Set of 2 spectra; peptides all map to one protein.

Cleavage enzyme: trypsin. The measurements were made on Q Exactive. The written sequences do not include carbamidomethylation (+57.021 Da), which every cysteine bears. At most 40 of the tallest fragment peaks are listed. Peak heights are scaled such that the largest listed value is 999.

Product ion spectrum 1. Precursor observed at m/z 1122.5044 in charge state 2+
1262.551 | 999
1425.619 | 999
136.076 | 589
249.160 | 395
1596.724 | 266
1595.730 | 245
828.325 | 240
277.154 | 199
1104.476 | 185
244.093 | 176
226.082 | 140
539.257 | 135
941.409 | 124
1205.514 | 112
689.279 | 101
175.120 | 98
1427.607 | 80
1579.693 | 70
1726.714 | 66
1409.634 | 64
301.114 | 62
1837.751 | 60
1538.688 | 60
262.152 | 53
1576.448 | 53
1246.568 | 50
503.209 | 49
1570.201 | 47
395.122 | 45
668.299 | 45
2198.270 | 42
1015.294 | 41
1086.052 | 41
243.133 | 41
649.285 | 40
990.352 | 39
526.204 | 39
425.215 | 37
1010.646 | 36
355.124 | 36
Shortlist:
1) YLENEGLYGTYICENYSR (confidence 99%)
Explained peaks:
- y1, 175.120
- y2, 262.152
- y3, 425.215
- y4, 539.257
- y5, 668.299
- y6, 828.325
- y7, 941.409
- y8, 1104.476
- y9, 1205.514
- y10, 1262.551
- y11, 1425.619
- y12, 1538.688
- y13, 1595.730
- b2, 277.154
- b5, 649.285
- b4-NH3, 503.209
- b6-NH3, 689.279
- a2, 249.160
- int EN-H2O, 226.082
- int LE, 243.133
- int EN, 244.093
- int NEG, 301.114
- immonium Y, 136.076
- y13 iso1, 1596.724

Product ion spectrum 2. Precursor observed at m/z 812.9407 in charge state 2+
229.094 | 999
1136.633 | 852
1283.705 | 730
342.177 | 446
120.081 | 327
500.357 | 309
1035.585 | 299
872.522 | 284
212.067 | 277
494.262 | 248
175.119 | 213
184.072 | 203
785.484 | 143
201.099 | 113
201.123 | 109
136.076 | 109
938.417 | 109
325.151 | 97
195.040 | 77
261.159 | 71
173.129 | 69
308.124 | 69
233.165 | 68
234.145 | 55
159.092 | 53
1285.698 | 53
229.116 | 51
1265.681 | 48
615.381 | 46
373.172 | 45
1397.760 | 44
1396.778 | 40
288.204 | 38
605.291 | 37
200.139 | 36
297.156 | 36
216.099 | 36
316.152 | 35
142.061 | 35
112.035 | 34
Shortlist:
1) NNLFTYSGLDLVLR (confidence 99%)
Explained peaks:
- y1, 175.119
- y2, 288.204
- y4, 500.357
- y5, 615.381
- y7, 785.484
- y8, 872.522
- y9, 1035.585
- y10, 1136.633
- y11, 1283.705
- y12, 1396.778
- b2, 229.094
- b3, 342.177
- y11-H2O, 1265.681
- b2-NH3, 212.067
- b3-NH3, 325.151
- a2, 201.099
- int LF-CO, 233.165
- int LF, 261.159
- int YSG, 308.124
- int SGLD, 373.172
- immonium F, 120.081
- immonium Y, 136.076

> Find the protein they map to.
Ribonucleoside-diphosphate reductase (nrdA, S6A803, Treponema pedis).

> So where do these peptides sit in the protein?
YLENEGLYGTYICENYSR (232-249), NNLFTYSGLDLVLR (264-277).

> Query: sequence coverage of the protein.
Covered: 32 of 873 residues = 4%.